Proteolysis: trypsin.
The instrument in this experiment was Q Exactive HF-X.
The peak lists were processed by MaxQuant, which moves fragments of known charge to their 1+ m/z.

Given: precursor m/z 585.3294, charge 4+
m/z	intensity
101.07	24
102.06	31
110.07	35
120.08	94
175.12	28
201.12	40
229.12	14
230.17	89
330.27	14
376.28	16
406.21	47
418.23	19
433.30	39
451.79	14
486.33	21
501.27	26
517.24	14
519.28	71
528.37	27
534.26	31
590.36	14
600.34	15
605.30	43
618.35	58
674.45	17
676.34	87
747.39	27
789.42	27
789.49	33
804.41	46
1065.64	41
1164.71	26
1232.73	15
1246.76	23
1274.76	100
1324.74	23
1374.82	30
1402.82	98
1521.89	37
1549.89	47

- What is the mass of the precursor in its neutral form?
  A neutral mass of 2337.288 Da follows from (m/z − 1.00728) × 4.

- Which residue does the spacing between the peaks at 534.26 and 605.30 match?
  The residue mass of alanine (A) is 71.04, which matches the gap of 71.04.

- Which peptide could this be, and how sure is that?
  {"[+229.1629]-GMTVEGLK[+229.1629]QFIAAQGSSR": "confident"}

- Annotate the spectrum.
  Imm-Q 101.07, Imm-E 102.06, Imm-F 120.08, y1 175.12, internal TV 201.12, internal VE 229.12, whole tag 230.17, y4 406.21, b2 418.23, internal K[+229.1629]Q 486.33, b3-H2O 501.27, y5-NH3 517.24, b3 519.28, internal GLK[+229.1629] 528.37, y5 534.26, a4 590.36, b4-H2O 600.34, y6 605.30, b4 618.35, y7 676.34, b5 747.39, y8 789.42, b6 804.41, a8 1246.76, b8 1274.76, a9 1374.82, b9 1402.82, a10 1521.89, b10 1549.89